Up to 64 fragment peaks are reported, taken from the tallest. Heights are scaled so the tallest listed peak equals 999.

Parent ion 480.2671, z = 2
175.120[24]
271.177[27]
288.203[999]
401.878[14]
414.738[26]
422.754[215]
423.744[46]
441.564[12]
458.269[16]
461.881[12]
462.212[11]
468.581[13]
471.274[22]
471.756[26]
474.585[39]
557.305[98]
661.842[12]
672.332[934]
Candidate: IRDATDLR
Estimated probability: 90%
Mods: none
Elemental formula: C39H70N14O14
Mass error: +0.1 ppm
Matched intensity: 83%
Bonds covered: 3 of 7
Protein match: Inactive phospholipase C-like protein 2 (PLCL2, Q9UPR0)
Precursor neutral mass: 958.520 Da
Peak annotations:
175.12 → y1+
271.18 → y2-NH3+
288.20 → y2+
471.76 → parent-NH3++
557.31 → b5+
672.33 → b6+

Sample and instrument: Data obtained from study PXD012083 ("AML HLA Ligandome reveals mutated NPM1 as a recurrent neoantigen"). Sample organism: Homo sapiens. The study profiles HLA class I and class II (HLA-DR) ligandomes of primary acute myeloid leukemia tumor samples and two AML cell lines to look for endogenous neoantigens from recurrent shared mutations such as NPM1. Thirteen patient PBMC samples were each measured three times with complementary acquisition methods on an Orbitrap Elite, and the cell lines were measured on a Fusion Lumos. The sample: material: peripheral blood mononuclear cells; clinical group: acute myeloid leukemia; extract: HLA-bound peptides (immunoprecipitation). No enzymatic digestion preceded the measurement of these peptides. Fragmentation was carried out by CID.